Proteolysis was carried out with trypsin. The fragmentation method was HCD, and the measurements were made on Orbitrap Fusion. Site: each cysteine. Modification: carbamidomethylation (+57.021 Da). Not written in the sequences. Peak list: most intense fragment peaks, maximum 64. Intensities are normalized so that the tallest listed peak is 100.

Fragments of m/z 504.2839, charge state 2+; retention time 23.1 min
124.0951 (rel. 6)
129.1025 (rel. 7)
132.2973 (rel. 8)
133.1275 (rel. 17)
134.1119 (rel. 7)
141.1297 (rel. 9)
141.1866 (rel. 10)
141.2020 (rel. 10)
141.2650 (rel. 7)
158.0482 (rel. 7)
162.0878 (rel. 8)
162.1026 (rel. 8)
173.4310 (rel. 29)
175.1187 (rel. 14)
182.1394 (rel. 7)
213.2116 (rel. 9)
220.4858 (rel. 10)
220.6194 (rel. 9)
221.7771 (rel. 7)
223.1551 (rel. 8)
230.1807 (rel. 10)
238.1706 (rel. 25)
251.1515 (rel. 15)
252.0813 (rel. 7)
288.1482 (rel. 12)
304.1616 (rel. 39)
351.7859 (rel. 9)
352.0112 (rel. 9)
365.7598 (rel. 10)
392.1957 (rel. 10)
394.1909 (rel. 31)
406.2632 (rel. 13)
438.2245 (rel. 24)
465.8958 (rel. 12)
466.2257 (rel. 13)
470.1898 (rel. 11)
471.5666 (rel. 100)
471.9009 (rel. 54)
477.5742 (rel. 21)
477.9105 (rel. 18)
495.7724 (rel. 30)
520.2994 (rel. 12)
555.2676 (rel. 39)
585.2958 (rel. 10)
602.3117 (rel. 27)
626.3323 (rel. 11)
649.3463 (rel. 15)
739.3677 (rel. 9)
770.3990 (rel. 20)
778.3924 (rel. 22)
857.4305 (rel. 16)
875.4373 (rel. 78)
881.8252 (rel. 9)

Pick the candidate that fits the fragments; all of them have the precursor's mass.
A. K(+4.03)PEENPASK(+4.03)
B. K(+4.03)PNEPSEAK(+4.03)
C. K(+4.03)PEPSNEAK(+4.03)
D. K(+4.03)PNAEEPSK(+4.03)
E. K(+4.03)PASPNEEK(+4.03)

A
Matches (b and y ions) = 11 for A, 5 for B, 6 for C, 7 for D and 5 for E.

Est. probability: 99%
Annotation:
- 238.1706: y(2)
- 406.2632: y(4)
- 520.2994: y(5)
- 649.3463: y(6)
- 778.3924: y(7)
- 875.4373: y(8)
- 438.2245: y(8)++
- 230.1807: b(2)
- 602.3117: b(5)
- 770.3990: b(7)
- 857.4305: b(8)
- 133.1275: y(1)-H2O
- 134.1119: y(1)-NH3
- 495.7724: parent-NH3++
- 470.1898: internal PEEN